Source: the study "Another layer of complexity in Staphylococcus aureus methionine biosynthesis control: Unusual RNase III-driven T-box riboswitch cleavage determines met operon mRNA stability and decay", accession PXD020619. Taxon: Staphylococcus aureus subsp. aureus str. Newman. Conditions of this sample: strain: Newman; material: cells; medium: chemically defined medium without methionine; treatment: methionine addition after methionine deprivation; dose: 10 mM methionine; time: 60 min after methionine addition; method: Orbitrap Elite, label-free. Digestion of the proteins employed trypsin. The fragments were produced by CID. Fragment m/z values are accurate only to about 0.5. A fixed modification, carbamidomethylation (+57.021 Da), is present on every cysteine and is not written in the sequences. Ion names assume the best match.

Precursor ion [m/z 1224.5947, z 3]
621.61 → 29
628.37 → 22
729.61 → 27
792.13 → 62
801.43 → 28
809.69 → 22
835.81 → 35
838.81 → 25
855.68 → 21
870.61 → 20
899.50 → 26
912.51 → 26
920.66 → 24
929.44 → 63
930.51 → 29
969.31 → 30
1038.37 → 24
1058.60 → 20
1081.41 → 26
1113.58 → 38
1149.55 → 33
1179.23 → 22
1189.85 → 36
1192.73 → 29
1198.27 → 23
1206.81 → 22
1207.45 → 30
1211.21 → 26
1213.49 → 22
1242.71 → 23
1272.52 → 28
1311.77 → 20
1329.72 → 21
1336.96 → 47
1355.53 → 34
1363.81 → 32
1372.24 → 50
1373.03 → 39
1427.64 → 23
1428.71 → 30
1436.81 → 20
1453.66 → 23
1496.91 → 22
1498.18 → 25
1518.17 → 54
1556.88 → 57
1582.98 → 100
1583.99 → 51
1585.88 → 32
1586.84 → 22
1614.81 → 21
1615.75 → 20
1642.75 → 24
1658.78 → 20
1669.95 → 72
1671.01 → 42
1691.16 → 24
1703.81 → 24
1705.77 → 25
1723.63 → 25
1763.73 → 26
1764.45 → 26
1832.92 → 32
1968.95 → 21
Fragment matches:
mz,ion
838.81,y7
1242.71,y10
1582.98,y13
792.13,y13^2
1669.95,y14
835.81,y14^2
920.66,y16^2
1968.95,y17
1058.60,y18^2
1372.24,y24^2
1518.17,y26^2
1614.81,y28^2
1658.78,y29^2
801.43,b7
929.44,b8
1329.72,b12
729.61,b13^2
1556.88,b14
1703.81,b15
1832.92,b16
1272.52,b23^2
1453.66,b26^2
1585.88,b28^2
1642.75,b29^2
1763.73,b31^2
912.51,b8-NH3
1311.77,b12-H2O
1206.81,b22-H2O^2
930.51,b8 M+1
1583.99,y13 M+1
1671.01,y14 M+1
Top hit: NIESGHYQPTTTQVFEGLSPENLYQAHQLLEK
Confidence: fairly confident, 90%
Modifications: none; Chemical formula: C163H247N43O54; Explained intensity: 55%; Organism: Staphylococcus aureus; Observed mass: 3670.762 Da